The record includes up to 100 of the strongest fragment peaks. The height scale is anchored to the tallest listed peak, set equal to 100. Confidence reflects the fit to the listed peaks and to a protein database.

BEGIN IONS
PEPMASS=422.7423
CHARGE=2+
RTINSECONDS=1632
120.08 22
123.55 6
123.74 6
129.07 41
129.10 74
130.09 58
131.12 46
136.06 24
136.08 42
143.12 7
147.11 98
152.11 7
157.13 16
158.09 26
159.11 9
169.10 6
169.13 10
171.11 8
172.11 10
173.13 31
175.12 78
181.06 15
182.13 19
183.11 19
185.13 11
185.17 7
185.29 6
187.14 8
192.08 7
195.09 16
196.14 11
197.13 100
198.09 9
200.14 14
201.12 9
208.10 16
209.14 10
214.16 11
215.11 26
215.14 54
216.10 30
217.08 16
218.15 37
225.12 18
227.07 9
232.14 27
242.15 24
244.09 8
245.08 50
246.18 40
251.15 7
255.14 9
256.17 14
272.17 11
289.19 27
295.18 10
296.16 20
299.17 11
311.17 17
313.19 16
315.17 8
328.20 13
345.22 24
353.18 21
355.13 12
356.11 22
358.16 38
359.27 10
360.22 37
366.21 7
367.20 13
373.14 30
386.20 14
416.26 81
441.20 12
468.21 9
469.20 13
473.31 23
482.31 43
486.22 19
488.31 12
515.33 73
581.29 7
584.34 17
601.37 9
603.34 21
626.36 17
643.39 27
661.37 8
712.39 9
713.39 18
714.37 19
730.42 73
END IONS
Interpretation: LQDELVK - high, 98%
Theoretical neutral mass: 843.4702 Da
Intensity explained: 20%
Bonds covered: 5 of 6
Protein: Protease 3 (ptrA, B4F2F8)
Residues: 215-221
Order not shown by the fragments: L1-Q2
Identified fragments:
ion	m/z
y1-H2O	129.10
y1-NH3	130.09
y1	147.11
a2	214.16
b2-NH3	225.12
b2	242.15
y2	246.18
y3	359.27
b4-H2O	468.21
b4-NH3	469.20
b4	486.22
y4	488.31
b5-H2O	581.29
y5	603.34
y6-NH3	714.37

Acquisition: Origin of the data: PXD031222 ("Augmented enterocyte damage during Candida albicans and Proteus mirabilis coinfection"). Species listed for the study: Candida albicans and Proteus mirabilis HI4320. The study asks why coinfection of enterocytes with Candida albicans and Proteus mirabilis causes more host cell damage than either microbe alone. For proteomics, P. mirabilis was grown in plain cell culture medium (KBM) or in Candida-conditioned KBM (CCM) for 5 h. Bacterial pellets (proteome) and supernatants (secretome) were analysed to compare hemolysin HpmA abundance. Experimental condition: strain: HI4320; medium: KBM cell culture medium; treatment: none (unconditioned medium); time: 5 h. Digestion protease: trypsin. MS/MS acquired on Q Exactive HF.